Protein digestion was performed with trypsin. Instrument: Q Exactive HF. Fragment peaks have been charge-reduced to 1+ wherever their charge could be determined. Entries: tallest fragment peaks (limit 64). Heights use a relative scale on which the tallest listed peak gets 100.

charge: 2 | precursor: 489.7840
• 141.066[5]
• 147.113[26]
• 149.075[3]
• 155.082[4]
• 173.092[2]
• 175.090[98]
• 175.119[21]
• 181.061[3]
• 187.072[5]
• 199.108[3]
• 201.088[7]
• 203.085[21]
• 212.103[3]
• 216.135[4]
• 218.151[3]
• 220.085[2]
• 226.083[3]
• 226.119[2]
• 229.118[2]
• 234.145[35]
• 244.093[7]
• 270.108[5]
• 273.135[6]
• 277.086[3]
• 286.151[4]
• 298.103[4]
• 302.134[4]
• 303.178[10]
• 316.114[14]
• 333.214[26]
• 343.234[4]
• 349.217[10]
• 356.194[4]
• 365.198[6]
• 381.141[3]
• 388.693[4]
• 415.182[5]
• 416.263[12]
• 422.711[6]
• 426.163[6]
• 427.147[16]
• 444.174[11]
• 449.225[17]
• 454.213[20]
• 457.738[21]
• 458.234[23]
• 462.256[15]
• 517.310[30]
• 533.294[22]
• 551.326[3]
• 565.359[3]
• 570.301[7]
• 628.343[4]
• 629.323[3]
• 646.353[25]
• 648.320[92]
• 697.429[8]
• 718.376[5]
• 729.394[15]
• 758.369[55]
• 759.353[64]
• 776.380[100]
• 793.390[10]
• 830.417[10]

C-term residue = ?
K, that is, lysine.

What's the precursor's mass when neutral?
Computed: 977.553 Da. Method: (m/z − 1.00728) × 2.

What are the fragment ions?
{"y1 +K": 147.113, "y2 +S": 234.145, "y3 +V": 333.214, "y4 +E": 462.256, "b4": 517.310, "b5 +E": 646.353, "y2-H2O": 216.135, "b5-H2O": 628.343, "b5-NH3": 629.323}

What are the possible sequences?
FLQKEVSK
Estimated confidence: highly likely, 95%

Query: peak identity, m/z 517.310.
The peak at m/z 517.310 is b4: the first 4 residues (FLQK), charge 1+.

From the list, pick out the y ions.
y1, y2, y3 and y4.

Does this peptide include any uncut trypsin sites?
1 missed: after K4.

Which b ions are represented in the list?
b4 and b5.